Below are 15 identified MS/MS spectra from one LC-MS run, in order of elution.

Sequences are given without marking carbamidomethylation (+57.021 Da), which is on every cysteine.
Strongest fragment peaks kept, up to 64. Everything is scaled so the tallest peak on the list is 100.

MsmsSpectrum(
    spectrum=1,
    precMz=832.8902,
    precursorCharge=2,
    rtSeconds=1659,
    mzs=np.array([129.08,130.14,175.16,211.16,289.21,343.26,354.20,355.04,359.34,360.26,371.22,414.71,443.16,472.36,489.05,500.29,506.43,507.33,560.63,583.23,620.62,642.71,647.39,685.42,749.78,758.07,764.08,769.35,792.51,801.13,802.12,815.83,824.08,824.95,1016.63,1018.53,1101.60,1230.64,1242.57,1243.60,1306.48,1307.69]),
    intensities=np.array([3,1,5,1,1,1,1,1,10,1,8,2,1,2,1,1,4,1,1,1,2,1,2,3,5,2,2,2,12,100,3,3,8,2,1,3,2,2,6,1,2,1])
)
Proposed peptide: RVDEM[+15.9949]PMTQSDIAR, 85%
Matched peaks: a1 = 129.08, y1 = 175.16, a3 = 343.26, b3-17 = 354.20, y3 = 359.34, y3 M+1 = 360.26, b3 = 371.22, b4 = 500.29, prec-18^2+ = 824.08, y9 = 1018.53

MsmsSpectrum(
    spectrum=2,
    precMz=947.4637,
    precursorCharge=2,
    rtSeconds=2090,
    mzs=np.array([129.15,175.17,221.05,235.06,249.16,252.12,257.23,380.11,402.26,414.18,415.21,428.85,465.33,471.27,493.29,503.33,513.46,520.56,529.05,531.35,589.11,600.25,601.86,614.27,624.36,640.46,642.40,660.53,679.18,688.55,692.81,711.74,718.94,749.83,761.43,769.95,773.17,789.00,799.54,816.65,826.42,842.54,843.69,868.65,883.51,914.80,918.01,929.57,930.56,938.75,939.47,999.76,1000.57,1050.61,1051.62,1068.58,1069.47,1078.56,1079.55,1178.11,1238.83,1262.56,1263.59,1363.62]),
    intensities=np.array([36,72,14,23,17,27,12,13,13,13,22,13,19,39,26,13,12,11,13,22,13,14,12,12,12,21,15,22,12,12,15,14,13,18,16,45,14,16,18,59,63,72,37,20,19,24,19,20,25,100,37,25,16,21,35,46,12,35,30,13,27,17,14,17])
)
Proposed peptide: LLEHFADHDGLDEARR, 99%
Matched peaks: y1 = 175.17, y3 = 402.26, a4 = 465.33, b4 = 493.29, y4 = 531.35, b5 = 640.46, y13^2+ = 769.95, y7-17 = 799.54, y7 = 816.65, b7 = 826.42, prec-18^2+ = 938.75, y9 = 1068.58, y9 M+1 = 1069.47, b9 = 1078.56, b9 M+1 = 1079.55, b12 = 1363.62

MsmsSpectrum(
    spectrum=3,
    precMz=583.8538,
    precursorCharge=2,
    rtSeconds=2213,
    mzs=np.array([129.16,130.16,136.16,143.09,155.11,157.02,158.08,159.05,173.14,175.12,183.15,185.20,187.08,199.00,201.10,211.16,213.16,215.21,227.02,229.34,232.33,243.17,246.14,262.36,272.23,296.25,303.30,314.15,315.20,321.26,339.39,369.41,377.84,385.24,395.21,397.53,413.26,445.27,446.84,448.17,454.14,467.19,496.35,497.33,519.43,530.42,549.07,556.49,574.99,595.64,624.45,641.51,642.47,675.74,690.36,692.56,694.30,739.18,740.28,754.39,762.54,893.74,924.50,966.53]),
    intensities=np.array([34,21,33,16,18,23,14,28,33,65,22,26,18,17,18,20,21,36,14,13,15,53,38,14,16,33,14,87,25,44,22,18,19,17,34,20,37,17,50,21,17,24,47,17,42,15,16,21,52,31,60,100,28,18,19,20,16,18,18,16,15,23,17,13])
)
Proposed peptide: ELAVIPVGGRR, 99%
Matched peaks: y1 = 175.12, a2 = 215.21, b2 = 243.17, b3-18 = 296.25, b3 = 314.15, y6^2+ = 321.26, y7^2+ = 377.84, a4 = 385.24, b4-18 = 395.21, b4 = 413.26, y4 = 445.27, y10^2+ = 519.43, prec-18^2+ = 574.99, y6 = 641.51, y6 M+1 = 642.47, y7 = 754.39, y9 = 924.50

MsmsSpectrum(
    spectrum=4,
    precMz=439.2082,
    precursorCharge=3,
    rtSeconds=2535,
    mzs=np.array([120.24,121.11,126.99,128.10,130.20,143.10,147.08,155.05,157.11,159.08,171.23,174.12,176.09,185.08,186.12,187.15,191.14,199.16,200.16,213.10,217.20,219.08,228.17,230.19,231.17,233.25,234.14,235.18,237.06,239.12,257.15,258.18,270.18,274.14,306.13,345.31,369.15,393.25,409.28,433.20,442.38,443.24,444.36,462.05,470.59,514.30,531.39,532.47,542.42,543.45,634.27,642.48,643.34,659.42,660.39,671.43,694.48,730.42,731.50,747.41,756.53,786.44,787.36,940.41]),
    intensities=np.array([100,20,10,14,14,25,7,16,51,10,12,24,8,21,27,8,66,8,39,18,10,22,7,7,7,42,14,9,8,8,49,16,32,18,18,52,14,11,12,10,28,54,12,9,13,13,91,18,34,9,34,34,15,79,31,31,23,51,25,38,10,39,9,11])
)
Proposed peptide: LFDGPDEVHMR, 99%
Matched peaks: immonium F = 120.24, y1-18 = 157.11, a2 = 233.25, y2 = 306.13, b4 = 433.20, y7^2+ = 442.38, y3 = 443.24, y3 M+1 = 444.36, y4 = 542.42, y4 M+1 = 543.45, y5 = 671.43, y6 = 786.44, y6 M+1 = 787.36, y8 = 940.41

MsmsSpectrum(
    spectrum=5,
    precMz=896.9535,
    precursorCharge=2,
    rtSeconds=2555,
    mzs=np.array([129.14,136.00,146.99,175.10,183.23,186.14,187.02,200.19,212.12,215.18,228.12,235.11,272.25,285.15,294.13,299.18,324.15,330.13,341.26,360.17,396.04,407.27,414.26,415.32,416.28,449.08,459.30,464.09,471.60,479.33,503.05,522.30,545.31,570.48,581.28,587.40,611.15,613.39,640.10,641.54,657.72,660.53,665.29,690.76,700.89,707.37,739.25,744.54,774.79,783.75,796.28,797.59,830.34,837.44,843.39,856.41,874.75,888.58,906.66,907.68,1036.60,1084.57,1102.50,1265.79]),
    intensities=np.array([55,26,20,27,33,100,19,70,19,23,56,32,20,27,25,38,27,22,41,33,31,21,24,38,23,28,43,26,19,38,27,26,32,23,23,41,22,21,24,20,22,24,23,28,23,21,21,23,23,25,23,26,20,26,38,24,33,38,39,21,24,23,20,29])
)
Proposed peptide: QVLTDAETDEVLGKM[+15.9949]K, 90%
Matched peaks: y1-18 = 129.14, y1 = 146.99, a2 = 200.19, b2 = 228.12, y2 = 294.13, b3-17 = 324.15, b3 = 341.26, a4 = 414.26, y4 = 479.33, b6-17 = 611.15, b7-18 = 739.25, y14^2+ = 783.75, y9 = 1036.60, b10-18 = 1084.57, b10 = 1102.50

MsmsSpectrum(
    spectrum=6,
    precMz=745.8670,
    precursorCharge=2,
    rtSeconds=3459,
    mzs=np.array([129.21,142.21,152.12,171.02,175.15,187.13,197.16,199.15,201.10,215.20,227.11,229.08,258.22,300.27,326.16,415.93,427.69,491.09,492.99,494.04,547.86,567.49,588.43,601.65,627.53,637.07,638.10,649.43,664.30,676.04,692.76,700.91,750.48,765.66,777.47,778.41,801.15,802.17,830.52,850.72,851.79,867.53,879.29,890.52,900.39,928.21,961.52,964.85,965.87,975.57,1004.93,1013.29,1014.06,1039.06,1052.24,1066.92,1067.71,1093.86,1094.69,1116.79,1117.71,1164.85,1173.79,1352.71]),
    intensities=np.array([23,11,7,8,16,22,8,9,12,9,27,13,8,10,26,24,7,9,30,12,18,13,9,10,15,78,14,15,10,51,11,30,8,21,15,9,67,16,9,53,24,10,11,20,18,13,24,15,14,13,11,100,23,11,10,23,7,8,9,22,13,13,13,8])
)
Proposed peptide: LDAETALQTGMANR, 90%
Matched peaks: y1 = 175.15, a2 = 201.10, b2 = 229.08, b3 = 300.27, y6 = 649.43, y7 = 777.47, y7 M+1 = 778.41, y8 = 890.52, y9 = 961.52

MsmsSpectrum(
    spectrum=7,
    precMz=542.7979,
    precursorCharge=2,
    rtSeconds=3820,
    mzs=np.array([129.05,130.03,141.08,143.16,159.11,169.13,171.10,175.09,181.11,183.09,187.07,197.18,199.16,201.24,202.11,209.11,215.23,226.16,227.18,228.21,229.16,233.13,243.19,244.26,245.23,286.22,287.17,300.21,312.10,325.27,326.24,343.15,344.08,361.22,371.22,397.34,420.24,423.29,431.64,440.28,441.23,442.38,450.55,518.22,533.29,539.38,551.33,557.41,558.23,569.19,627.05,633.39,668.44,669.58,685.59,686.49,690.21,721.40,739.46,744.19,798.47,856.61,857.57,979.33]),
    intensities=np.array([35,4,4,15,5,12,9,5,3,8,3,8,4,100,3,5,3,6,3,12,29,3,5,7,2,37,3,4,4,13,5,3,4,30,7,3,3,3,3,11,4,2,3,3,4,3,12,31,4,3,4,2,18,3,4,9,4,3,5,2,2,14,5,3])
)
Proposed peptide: DLGIEPVKDV, 99%
Matched peaks: a2 = 201.24, y2-18 = 215.23, b2 = 229.16, y2 = 233.13, b3 = 286.22, y3 = 361.22, a4 = 371.22, y5-18 = 539.38, y5 = 557.41, y5 M+1 = 558.23, y6-18 = 668.44, y6-18 M+1 = 669.58, y6 = 686.49, y8 = 856.61, y8 M+1 = 857.57

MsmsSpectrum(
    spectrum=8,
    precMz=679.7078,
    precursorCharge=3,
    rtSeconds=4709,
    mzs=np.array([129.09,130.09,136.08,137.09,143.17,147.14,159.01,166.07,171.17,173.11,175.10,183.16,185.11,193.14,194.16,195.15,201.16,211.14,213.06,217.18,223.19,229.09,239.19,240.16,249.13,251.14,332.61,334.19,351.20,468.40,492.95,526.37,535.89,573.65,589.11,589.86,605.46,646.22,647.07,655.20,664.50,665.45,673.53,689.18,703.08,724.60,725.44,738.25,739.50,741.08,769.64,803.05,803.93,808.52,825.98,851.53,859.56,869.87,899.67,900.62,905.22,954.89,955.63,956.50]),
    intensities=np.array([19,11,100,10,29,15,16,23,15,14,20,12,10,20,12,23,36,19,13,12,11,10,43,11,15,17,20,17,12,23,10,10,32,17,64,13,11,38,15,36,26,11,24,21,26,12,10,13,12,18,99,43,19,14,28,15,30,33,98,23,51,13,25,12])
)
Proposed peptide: EVASLGGDVSALLPSPVNRR, 99%
Matched peaks: y1 = 175.10, a2 = 201.16, b2-18 = 211.14, y3^2+ = 223.19, b2 = 229.09, y4-18 or y9^2+ = 526.37, y11^2+ = 605.46, y12^2+ or b14^2+ = 655.20, y14^2+ = 741.08, y15^2+ = 769.64, y16^2+ = 825.98, y17^2+ = 869.87, y18^2+ = 905.22, y19^2+ = 954.89

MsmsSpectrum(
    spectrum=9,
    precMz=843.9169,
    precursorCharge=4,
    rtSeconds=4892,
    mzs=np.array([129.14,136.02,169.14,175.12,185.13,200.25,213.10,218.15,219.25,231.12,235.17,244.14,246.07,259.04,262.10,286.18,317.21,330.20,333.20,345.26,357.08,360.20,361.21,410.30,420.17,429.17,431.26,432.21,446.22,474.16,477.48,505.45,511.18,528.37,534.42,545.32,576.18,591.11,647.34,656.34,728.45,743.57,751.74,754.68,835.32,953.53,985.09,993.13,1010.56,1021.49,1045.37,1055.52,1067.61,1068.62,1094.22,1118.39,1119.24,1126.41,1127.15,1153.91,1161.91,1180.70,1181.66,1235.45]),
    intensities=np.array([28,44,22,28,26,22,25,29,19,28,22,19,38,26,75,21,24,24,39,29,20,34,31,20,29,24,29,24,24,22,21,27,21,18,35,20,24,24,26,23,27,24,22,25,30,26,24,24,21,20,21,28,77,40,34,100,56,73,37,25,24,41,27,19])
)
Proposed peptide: GGM[+15.9949]VLATEEYAPAVDKGCPMVLGGPLSHVMAAK, 98%
Matched peaks: y1-18 = 129.14, immonium Y = 136.02, y2-18 = 200.25, y2 = 218.15, b3-18 = 244.14, b3 = 262.10, a4 = 333.20, y4 = 420.17, b5 = 474.16, y9^2+ = 477.48, y11^2+ or b10^2+ = 534.42, b6 = 545.32, y12^2+ = 591.11, y6 = 656.34, y15^2+ = 754.68, y9 = 953.53, y10 = 1010.56, y11 = 1067.61, y11 M+1 = 1068.62, y22^2+ = 1118.39, y23^2+ or b22^2+ = 1153.91, y12 = 1180.70, y12 M+1 = 1181.66, y24^2+ or b12 = 1235.45

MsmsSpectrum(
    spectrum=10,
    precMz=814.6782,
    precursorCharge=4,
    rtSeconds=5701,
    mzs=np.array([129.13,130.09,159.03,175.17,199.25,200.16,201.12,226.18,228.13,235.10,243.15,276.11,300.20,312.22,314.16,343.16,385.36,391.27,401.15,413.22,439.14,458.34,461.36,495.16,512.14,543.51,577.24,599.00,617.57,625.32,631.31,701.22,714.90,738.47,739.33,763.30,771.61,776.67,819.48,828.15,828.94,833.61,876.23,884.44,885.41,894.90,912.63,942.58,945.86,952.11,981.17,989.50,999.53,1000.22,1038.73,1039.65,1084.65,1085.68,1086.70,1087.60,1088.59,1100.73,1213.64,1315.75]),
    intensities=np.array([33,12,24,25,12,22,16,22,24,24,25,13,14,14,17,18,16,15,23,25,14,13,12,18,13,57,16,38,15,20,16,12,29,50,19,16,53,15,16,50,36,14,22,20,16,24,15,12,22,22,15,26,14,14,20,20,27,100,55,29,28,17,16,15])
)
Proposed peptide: FKDWPSDLVGNNDLLNLTQPHIIEAIHR, 99%
Matched peaks: immonium W = 159.03, y1 = 175.17, b2 = 276.11, y2 = 312.22, b3 = 391.27, y9^2+ = 543.51, b4 = 577.24, y5 = 625.32, y6 = 738.47, y6 M+1 = 739.33, y13^2+ = 771.61, y14^2+ = 828.15, y15^2+ = 884.44, b8 = 989.50, y19^2+ = 1084.65, y9 = 1085.68, y9 M+1 = 1086.70, y10 = 1213.64

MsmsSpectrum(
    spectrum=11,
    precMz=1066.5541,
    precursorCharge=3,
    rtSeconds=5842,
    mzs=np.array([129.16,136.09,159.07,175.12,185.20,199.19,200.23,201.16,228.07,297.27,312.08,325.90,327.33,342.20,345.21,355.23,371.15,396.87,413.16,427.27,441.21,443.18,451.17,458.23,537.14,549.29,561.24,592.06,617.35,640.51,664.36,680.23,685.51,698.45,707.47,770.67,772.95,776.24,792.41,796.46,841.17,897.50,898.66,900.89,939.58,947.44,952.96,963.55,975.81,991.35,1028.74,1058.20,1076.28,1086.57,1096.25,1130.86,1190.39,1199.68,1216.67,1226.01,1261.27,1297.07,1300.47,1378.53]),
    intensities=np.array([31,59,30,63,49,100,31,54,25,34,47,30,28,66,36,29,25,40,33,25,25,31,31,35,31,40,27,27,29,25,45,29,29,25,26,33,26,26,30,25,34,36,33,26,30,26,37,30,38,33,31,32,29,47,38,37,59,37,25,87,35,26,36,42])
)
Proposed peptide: IIDTYAAATQHVDQGLSLTLFFKDTATTR, 99%
Matched peaks: immonium Y = 136.09, y1 = 175.12, a2 = 199.19, b3 = 342.20, y7^2+ = 396.87, b4 = 443.18, y5 = 549.29, y6 = 664.36, y12^2+ = 707.47, y7 = 792.41, y8 = 939.58, y26^3+ = 952.96, y9 = 1086.57, y21^2+ = 1190.39, y10 = 1199.68, y22-18^2+ = 1216.67, y22^2+ = 1226.01, y23^2+ = 1261.27, y24^2+ = 1297.07, y25^2+ = 1378.53

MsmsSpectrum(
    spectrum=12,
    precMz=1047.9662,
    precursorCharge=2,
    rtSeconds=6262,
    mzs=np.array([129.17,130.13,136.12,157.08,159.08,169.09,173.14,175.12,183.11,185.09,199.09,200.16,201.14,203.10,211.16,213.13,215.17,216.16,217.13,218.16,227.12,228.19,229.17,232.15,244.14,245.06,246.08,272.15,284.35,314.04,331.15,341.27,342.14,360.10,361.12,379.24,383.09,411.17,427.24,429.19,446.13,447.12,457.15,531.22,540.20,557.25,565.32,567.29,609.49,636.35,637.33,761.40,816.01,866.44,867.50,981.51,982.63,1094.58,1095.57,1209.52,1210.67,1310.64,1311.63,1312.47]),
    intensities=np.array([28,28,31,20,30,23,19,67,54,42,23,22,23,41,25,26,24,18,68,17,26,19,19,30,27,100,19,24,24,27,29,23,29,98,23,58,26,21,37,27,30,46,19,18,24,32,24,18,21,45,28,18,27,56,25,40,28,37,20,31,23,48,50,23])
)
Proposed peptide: DEDSQPITDLDTEAWFGR, 99%
Matched peaks: y1-18 = 157.08, immonium W = 159.08, y1 = 175.12, y2-17 = 215.17, a2 = 217.13, b2-18 = 227.12, y2 = 232.15, b2 = 245.06, b3-18 = 342.14, b3 = 360.10, b3 M+1 = 361.12, y3 = 379.24, b4-18 = 429.19, b4 = 447.12, b5-18 = 557.25, y4 = 565.32, y5 = 636.35, y7 = 866.44, y7 M+1 = 867.50, y8 = 981.51, y8 M+1 = 982.63, y9 = 1094.58, y9 M+1 = 1095.57, y10 = 1209.52, y10 M+1 = 1210.67, y11 = 1310.64

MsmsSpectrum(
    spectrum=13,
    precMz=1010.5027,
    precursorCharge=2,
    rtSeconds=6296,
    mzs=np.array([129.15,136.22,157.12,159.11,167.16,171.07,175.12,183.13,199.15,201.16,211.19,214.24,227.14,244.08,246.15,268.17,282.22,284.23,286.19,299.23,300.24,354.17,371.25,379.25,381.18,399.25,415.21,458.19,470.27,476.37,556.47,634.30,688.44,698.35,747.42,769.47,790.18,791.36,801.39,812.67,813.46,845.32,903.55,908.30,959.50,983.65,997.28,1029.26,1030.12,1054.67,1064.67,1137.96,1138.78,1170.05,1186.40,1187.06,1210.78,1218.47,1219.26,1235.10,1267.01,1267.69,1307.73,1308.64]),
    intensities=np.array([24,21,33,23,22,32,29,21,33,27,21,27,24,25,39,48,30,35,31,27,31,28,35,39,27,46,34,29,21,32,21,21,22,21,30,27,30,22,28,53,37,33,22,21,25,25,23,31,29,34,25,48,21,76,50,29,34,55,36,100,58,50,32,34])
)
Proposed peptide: VAQADDISGVVAFLASDDAR, 90%
Matched peaks: y1-18 = 157.12, b2 = 171.07, y1 = 175.12, y2 = 246.15, b3-17 = 282.22, b3 = 299.23, y4-18 = 458.19, y4 = 476.37, y6 = 634.30, y7 = 747.42, y10 = 1064.67, y13 = 1307.73

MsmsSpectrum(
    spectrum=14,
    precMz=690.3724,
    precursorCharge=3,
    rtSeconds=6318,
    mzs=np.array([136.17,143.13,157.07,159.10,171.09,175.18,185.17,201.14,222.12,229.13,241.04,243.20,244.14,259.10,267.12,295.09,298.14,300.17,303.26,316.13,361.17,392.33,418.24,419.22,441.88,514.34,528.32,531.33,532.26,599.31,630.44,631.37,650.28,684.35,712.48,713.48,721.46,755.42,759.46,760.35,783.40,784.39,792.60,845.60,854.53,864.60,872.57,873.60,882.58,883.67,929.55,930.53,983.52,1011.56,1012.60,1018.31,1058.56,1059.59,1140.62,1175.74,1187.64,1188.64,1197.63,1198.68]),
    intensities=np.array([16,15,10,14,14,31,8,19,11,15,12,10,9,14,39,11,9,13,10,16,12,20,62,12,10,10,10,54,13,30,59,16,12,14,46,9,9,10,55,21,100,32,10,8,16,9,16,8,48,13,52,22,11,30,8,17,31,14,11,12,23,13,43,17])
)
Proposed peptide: ERIEAIAVEEGLEVLGWR, 99%
Matched peaks: immonium W = 159.10, y1 = 175.18, b5^2+ = 300.17, y2 = 361.17, b7^2+ = 392.33, y3 = 418.24, y3 M+1 = 419.22, b8^2+ = 441.88, y4-17 = 514.34, b4 = 528.32, y4 = 531.33, y4 M+1 = 532.26, b5 or b11^2+ = 599.31, y5 = 630.44, y5 M+1 = 631.37, b6 = 712.48, b6 M+1 = 713.48, a7 = 755.42, y6 = 759.46, y6 M+1 = 760.35, b7 = 783.40, b7 M+1 = 784.39, y7-18 or a8 = 854.53, b8-18 = 864.60, y7 = 872.57, y7 M+1 = 873.60, b8 = 882.58, b8 M+1 = 883.67, y8 = 929.55, y8 M+1 = 930.53, b9 = 1011.56, b9 M+1 = 1012.60, y9 = 1058.56, y9 M+1 = 1059.59, b10 = 1140.62, y10 = 1187.64, y10 M+1 = 1188.64, b11 = 1197.63, b11 M+1 = 1198.68

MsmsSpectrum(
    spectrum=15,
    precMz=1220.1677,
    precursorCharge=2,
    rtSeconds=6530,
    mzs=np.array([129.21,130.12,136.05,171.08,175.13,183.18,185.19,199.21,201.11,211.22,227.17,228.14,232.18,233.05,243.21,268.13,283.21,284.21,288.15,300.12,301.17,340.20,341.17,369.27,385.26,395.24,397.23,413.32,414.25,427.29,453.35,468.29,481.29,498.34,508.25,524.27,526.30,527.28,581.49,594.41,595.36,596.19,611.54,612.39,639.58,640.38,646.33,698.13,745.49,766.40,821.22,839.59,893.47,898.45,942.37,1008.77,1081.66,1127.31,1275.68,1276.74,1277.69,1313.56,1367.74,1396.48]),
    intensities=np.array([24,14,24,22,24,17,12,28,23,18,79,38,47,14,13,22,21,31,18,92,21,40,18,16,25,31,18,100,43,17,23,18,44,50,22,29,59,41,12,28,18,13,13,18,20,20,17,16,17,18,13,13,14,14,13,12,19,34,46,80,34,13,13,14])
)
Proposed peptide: IIGELLPEISVPYGVNVLWDGR, 90%
Matched peaks: immonium Y = 136.05, y1 = 175.13, a2 = 199.21, b2 = 227.17, y2 = 232.18, b3 = 284.21, a4 = 385.26, b4-18 = 395.24, b4 = 413.32, a5 = 498.34, b5-18 = 508.25, b5 = 526.30, y5 = 646.33, y6 = 745.49, y11 = 1275.68

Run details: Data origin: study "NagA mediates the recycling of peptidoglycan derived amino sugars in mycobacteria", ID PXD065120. Sample species: Mycolicibacterium smegmatis. Cells grown in 7H9 to OD600 0.8, lysed by lysozyme, bead-beating and sonication; proteins run briefly on SDS-PAGE, in-gel trypsin digestion; nanoLC on Orbitrap Fusion, HCD, label-free. The sample: material: whole cells; medium: Middlebrook 7H9; time: mid-exponential phase (OD600 0.8); genotype: wild type. Enzyme: trypsin. Instrument = Orbitrap Fusion. Low-resolution MS/MS; allow 0.5 m/z on fragment masses.